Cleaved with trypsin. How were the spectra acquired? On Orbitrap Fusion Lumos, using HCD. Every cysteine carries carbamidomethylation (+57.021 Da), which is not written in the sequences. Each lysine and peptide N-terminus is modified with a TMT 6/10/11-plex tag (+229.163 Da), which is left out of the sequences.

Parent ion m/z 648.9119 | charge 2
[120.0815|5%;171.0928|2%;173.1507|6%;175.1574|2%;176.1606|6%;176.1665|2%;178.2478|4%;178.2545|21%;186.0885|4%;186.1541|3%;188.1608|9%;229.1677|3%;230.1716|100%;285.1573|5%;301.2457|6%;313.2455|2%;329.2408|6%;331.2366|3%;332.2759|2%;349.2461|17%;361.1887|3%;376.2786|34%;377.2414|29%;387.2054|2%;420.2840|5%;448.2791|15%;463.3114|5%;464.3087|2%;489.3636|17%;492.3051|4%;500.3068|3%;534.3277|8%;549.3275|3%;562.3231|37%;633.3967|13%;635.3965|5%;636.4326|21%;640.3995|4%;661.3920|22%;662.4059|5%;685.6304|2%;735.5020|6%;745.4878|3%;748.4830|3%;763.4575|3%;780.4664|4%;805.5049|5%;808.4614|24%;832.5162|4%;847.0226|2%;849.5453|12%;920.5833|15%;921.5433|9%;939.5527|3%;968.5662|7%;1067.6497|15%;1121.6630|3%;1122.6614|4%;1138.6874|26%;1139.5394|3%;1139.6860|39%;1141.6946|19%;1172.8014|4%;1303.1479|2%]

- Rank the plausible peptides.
  FANVFLK
Match confidence: confident, 99%

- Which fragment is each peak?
  whole tag (230.1716), b3 (562.3231), y1 (376.2786), b1 (377.2414), b5 (808.4614), b4 (661.3920), y3 (636.4326), y2 (489.3636), a1 (349.2461), y6 (920.5833), b2 (448.2791), a4 (633.3967), y5 (849.5453), b6 (921.5433), a3 (534.3277), y4 (735.5020), F immonium (120.0815), int(ANV) (285.1573), a2 (420.2840), a5 (780.4664), p-17^2 (640.3995), int(AN) (186.0885), y5-17 (832.5162), int(NVF) (361.1887)
Further peaks fit a co-eluting peptide: VYGLTASK/2 at m/z 648.90, with y2 (463.3114), b2 (492.3051), b3 (549.3275), y4 (635.3965), y5 (748.4830), b5 (763.4575), y6 (805.5049), y7 (968.5662)